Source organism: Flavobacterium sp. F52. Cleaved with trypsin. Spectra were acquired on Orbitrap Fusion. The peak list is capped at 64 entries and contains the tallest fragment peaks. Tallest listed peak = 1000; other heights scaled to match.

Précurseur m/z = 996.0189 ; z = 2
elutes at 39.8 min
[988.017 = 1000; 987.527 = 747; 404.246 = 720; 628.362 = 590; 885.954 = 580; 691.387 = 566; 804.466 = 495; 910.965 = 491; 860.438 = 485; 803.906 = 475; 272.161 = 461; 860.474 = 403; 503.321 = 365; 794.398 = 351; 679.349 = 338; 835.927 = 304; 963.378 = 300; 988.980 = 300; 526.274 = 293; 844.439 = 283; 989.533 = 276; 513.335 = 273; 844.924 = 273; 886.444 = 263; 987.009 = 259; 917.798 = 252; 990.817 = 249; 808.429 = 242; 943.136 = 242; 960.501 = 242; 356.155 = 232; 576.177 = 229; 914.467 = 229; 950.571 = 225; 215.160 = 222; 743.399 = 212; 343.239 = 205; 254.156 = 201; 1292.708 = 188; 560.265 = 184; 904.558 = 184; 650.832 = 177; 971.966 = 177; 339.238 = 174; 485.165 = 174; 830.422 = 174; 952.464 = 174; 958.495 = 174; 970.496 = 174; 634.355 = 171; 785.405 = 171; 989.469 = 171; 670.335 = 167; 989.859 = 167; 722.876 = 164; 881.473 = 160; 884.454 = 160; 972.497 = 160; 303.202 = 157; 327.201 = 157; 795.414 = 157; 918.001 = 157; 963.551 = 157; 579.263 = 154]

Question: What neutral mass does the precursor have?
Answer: The neutral mass is 1990.023 Da, from (m/z − 1.00728) × 2.

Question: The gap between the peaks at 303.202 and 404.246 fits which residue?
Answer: A residue mass of 101.048, that of threonine (T), matches the observed gap of 101.044.

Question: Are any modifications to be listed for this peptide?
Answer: No, none to report.

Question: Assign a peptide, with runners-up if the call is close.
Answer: GITLKDDTDEVIGMVTVGK (0.99)

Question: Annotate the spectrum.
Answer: 272.16 -> b3 | 303.20 -> y3 | 404.25 -> y4 | 503.32 -> y5 | 513.34 -> b5 | 628.36 -> b6 | 634.36 -> y6 | 650.83 -> b12 2+ | 670.34 -> b13-H2O 2+ | 679.35 -> b13 2+ | 691.39 -> y7 | 743.40 -> b7 | 785.41 -> b15-H2O 2+ | 794.40 -> b15 2+ | 803.91 -> y15 2+ | 804.47 -> y8 | 835.93 -> b16-H2O 2+ | 844.44 -> b8 | 844.92 -> b16 2+ | 860.44 -> y16 2+ | 885.95 -> b17-NH3 2+ | 910.97 -> y17 2+ | 914.47 -> b18-NH3 2+ | 958.50 -> y18-H2O 2+ | 987.01 -> p-H2O 2+ | 987.53 -> p-NH3 2+

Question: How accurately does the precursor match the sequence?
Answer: Calculated m/z: 996.0219; error: -3.0 ppm.